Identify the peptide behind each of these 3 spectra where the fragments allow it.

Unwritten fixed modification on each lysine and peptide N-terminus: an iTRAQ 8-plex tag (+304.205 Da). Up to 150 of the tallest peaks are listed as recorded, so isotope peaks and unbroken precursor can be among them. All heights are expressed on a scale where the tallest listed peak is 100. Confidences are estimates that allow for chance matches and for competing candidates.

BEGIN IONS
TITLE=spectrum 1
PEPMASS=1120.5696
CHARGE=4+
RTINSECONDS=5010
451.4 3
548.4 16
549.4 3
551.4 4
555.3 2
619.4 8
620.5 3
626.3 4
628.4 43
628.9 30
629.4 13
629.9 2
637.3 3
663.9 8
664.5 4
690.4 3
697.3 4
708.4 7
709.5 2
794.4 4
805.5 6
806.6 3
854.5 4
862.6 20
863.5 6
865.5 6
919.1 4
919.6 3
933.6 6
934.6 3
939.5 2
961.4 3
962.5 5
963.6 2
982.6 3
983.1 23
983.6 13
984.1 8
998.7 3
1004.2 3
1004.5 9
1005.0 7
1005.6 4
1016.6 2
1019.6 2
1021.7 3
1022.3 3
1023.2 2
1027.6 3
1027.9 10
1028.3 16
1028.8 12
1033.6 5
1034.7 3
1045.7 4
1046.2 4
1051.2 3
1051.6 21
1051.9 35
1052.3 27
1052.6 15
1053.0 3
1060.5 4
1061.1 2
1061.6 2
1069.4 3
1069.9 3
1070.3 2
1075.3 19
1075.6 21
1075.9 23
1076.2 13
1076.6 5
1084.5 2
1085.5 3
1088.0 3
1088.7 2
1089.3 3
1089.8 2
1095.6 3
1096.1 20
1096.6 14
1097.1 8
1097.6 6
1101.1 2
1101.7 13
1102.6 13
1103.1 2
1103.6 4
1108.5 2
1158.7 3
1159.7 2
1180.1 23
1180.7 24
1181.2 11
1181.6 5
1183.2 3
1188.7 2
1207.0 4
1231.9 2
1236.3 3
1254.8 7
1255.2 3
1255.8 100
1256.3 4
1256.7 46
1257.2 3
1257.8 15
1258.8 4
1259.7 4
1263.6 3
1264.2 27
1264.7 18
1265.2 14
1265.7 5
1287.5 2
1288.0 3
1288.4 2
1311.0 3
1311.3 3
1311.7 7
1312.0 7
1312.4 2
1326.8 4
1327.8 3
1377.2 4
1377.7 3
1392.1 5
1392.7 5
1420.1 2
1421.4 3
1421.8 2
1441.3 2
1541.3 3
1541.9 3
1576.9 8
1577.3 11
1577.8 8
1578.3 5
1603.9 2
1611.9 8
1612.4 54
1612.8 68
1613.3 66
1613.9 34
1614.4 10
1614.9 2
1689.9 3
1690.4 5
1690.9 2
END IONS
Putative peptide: AEPEKSEGAAEEQPEPAPAPEQEAAAPGPAAGGEAPK as its M+1 isotope
Probability correct: 0.65
Close rivals: AEPEKSEGAAEEQ[+0.9840]PEPAPAPEQEAAAPGPAAGGEAPK (0.15)
The extra dalton could be deamidation or an isotope peak.
Peak labels, assuming the first: 451.4 y1, 548.4 y2, 549.4 y2 M+1, 619.4 y3, 620.5 y3 M+1, 628.4 y11^2+, 663.9 y12^2+, 805.5 y5, 806.6 y5 M+1, 862.6 y6, 933.6 y7, 934.6 y7 M+1, 983.1 b13^2+, 1004.5 y8, 1051.6 y20-H2O^2+, 1096.1 y21^2+ or b15^2+, 1101.7 y9, 1158.7 y10, 1159.7 y10 M+1, 1180.1 b17^2+, 1255.8 y11, 1264.2 b19^2+, 1326.8 y12, 1327.8 y12 M+1, 1612.4 b26^2+

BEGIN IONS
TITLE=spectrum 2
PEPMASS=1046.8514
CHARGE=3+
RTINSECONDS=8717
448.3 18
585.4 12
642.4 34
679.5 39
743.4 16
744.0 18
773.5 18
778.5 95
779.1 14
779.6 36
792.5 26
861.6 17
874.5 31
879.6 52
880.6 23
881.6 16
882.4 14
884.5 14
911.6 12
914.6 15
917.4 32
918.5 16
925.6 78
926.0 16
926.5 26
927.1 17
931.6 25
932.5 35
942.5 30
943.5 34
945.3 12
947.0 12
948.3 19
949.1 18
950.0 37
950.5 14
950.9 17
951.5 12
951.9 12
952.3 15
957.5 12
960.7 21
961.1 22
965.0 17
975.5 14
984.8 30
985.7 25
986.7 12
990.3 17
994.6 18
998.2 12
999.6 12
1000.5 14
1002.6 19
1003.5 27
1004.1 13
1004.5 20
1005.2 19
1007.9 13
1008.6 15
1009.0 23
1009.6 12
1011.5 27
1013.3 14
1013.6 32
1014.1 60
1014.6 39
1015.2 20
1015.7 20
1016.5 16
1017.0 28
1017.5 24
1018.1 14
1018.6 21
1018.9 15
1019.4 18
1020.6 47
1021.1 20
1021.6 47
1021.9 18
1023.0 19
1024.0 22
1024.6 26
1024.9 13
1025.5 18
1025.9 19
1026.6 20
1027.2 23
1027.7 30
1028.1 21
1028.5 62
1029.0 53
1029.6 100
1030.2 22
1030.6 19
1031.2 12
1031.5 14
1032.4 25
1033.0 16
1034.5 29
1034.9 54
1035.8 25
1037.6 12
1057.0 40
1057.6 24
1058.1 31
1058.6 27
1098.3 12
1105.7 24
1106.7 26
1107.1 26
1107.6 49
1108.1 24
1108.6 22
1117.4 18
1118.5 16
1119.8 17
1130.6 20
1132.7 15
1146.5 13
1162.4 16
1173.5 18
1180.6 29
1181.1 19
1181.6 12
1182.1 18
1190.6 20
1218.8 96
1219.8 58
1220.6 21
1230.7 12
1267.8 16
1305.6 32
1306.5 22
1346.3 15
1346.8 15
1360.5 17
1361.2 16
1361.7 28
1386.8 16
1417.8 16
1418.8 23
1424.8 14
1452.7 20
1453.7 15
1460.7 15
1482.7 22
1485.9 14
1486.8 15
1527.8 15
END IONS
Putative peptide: none found

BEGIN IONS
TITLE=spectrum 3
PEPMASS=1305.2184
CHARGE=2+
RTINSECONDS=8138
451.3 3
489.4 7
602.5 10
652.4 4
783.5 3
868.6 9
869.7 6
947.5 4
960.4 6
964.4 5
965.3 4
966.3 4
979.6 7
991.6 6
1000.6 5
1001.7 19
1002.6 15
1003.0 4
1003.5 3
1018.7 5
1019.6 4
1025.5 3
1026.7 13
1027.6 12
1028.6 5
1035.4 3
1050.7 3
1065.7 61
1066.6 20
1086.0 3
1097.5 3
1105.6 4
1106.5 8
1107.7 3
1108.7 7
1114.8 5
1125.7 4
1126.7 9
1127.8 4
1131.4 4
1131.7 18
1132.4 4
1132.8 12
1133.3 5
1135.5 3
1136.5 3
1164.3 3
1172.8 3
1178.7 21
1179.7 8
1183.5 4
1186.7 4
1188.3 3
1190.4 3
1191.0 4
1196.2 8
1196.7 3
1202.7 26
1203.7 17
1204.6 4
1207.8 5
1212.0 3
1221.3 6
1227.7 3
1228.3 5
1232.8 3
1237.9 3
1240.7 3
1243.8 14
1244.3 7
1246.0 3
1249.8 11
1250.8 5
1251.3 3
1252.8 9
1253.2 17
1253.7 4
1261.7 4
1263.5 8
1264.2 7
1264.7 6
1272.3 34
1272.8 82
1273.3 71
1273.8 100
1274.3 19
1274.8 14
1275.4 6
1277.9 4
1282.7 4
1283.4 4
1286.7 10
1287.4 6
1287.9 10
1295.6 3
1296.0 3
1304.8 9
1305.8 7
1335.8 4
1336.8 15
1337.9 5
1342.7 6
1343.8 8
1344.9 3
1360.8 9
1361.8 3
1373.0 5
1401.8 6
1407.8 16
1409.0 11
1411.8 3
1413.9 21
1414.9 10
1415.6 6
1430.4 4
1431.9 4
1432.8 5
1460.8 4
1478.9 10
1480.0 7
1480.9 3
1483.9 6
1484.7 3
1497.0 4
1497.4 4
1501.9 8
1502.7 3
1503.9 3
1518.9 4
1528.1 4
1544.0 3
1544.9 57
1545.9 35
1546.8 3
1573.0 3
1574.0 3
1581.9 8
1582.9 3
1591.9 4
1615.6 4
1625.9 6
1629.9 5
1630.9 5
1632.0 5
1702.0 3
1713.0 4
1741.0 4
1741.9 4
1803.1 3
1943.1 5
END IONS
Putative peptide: ALIGM[+15.9949]TAGATGAFVGTPAEVALIR as its M+2 isotope
Probability correct: 0.90
Modifications: oxidation on M5
Chemical formula: C109[13C]7H195N30[15N]O34S
Share of listed intensity explained: 16%
Order taken from the database: A1-L2, G4-A7, G15-T16, P17-R24
Peak labels: 489.4 b2, 602.5 b3, 868.6 y8, 869.7 y8 M+1, 1026.7 y10, 1106.5 b9, 1108.7 y11-NH3, 1125.7 y11, 1207.8 b10, 1272.8 y12, 1335.8 b12, 1343.8 y13, 1344.9 y13 M+1, 1483.9 y15-H2O, 1484.7 y15-H2O M+1, 1501.9 y15, 1573.0 y16, 1574.0 y16 M+1, 1581.9 b14, 1582.9 b14 M+1, 1629.9 y17, 1630.9 y17 M+1

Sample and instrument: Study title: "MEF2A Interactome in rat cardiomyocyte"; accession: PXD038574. The sample material stems from Rattus norvegicus. Digestion protease: trypsin. Setup: Orbitrap Fusion, CID. Fragment masses are of low resolution, good to about 0.5 m/z.